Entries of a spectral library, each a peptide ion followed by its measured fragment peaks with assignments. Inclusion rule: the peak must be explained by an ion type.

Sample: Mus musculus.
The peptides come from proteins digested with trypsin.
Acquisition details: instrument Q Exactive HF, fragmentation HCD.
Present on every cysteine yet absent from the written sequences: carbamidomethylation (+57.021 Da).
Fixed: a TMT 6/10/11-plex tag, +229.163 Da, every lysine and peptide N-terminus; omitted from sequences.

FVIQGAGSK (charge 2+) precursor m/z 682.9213
120.0810 (3) immonium F; 230.1704 (100) tag ion; 299.1712 (1) int. IQG; 349.2433 (21) a1+; 376.2752 (14) y1+; 377.2382 (60) b1+; 448.3119 (14) a2+; 463.3076 (7) y2+;
476.3070 (43) b2+; 520.3293 (14) y3+; 561.3965 (5) a3+; 589.3912 (16) b3+; 591.3660 (7) y4+; 648.3881 (22) y5+; 689.4550 (3) a4+; 717.4503 (9) b4+;
758.4354 (4) y6-H2O+; 759.4196 (9) y6-NH3+; 774.4725 (6) b5+; 776.4465 (12) y6+; 817.5127 (2) a6+; 845.5085 (3) b6+; 889.5307 (10) y7+; 902.5275 (2) b7+;
988.5996 (5) y8+
Confidence: secure, 99%

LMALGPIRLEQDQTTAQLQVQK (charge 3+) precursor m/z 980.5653
155.0816 (3) int. GP; 200.1031 (4) int. AQ; 200.1396 (2) int. QV-CO; 228.1344 (3) int. QV; 230.1705 (100) tag ion; 242.1501 (6) int. QL; 244.0930 (3) int. QD; 301.1505 (2) int. TAQ;
315.2592 (21) a1+; 343.2542 (28) b1+; 370.2085 (2) int. QLQ; 376.2755 (34) y1+; 446.2995 (3) a2+; 474.2950 (20) b2+; 486.3235 (3) y2-H2O+; 487.3080 (7) y2-NH3+;
504.3346 (29) y2+; 517.3370 (4) a3+; 545.3324 (26) b3+; 603.4034 (20) y3+; 630.4216 (3) a4+; 658.4164 (14) b4+; 662.4046 (3) b10++; 714.4350 (4) y4-NH3+;
715.4382 (16) b5+; 726.4330 (2) b11++; 731.4618 (14) y4+; 783.9481 (11) b12++; 784.4500 (13) b12++ 13C; 844.5463 (8) y5+; 847.9774 (2) b13++; 848.4786 (3) b13++ 13C;
925.5742 (3) b7+; 949.0267 (2) b15++; 949.5249 (4) b15++ 13C; 955.5773 (2) y6-NH3+; 972.6051 (5) y6+; 975.5435 (2) b16-H2O++; 976.0388 (3) b16-NH3++; 984.5442 (2) b16++;
1043.6399 (3) y7+; 1048.5706 (2) b17++; 1064.6487 (4) b8-NH3+; 1144.6885 (3) y8+; 1177.7329 (2) b9-NH3+; 1306.7723 (2) b10-NH3+; 1307.7776 (3) b10-NH3+ 13C; 1323.7988 (2) b10+;
1356.7693 (2) y10-NH3+; 1373.7947 (2) y10+; 1566.8900 (5) b12+; 1567.8927 (5) b12+ 13C
Confidence: secure, 99%

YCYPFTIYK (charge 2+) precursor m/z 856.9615
230.1704 (100) tag ion; 328.1655 (6) int. PFT-H2O; 346.1766 (8) int. PFT; 365.2388 (19) a1+; 376.2751 (33) y1+; 393.2336 (32) b1+; 525.2707 (22) a2+; 539.3392 (29) y2+;
553.2651 (47) b2+; 652.4249 (16) y3+; 688.3342 (20) a3+; 716.3280 (18) b3+; 753.4716 (5) y4+; 960.4490 (8) b5+; 997.5926 (23) y6+; 1061.4950 (6) b6+
Confidence: secure, 99%